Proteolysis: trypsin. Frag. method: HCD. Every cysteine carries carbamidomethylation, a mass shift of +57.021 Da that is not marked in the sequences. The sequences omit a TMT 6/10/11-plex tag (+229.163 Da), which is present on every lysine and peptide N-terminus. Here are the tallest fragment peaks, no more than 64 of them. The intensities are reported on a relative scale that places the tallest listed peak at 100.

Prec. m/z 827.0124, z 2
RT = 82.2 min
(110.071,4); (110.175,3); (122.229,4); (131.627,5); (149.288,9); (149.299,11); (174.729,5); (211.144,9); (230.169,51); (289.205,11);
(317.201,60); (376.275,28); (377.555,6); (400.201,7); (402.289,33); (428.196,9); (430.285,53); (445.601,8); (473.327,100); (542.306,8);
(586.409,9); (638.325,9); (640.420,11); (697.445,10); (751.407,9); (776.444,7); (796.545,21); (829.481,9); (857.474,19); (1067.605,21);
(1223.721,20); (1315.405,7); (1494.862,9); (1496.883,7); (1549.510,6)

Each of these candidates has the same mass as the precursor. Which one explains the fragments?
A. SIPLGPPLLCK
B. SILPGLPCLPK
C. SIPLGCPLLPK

C

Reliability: 99%
Marked peaks:
* 211.144 = internal-IP
* 230.169 = cleaved tag
* 289.205 = a1+
* 317.201 = b1+
* 376.275 = y1+
* 402.289 = a2+
* 428.196 = internal-PLGC
* 430.285 = b2+
* 473.327 = y2+
* 586.409 = y3+
* 640.420 = b4+
* 697.445 = b5+
* 796.545 = y5+
* 829.481 = a6+
* 857.474 = b6+
* 1067.605 = b8+
* 1223.721 = y9+